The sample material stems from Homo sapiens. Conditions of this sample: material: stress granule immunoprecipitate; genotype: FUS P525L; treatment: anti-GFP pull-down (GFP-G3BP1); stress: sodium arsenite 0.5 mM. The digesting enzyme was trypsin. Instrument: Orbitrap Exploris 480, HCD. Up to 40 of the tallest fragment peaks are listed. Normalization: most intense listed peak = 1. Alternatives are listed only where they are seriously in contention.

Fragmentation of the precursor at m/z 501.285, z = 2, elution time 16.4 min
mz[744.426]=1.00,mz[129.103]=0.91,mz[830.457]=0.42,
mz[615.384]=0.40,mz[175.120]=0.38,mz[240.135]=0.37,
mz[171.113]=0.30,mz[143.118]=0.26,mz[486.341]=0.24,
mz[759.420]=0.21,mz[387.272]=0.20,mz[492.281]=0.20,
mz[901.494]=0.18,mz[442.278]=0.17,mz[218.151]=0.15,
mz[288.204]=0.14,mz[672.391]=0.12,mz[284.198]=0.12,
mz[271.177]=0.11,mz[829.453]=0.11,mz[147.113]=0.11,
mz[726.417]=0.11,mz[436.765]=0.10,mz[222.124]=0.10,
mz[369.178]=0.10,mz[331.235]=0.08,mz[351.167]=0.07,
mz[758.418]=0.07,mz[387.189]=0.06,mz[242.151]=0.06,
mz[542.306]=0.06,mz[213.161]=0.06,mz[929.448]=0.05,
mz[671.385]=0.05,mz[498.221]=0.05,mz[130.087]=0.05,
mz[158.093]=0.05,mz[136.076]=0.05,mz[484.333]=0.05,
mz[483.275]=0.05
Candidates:
* EKEEVVLR	firm, 99%
Modified residues: none
Calculated mass: 1000.5553 Da
Explained intensity: 48%
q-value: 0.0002
Annotated peaks:
y1-17 158.093
y1 175.120
int VL 213.161
b2-18 240.135
y2-17 271.177
y2 288.204
b3-18 369.178
b3 387.189
y3 387.272
y7^2 436.765
y4 486.341
prec-18^2 492.281
b4-18 498.221
y5 615.384
y6-18 726.417
y6 744.426
Another precursor seems to contribute: VAASTQPLGR [z=2] - b2 171.113, b3 242.151, y4 442.278, y6 671.385, y7 758.418, y8 829.453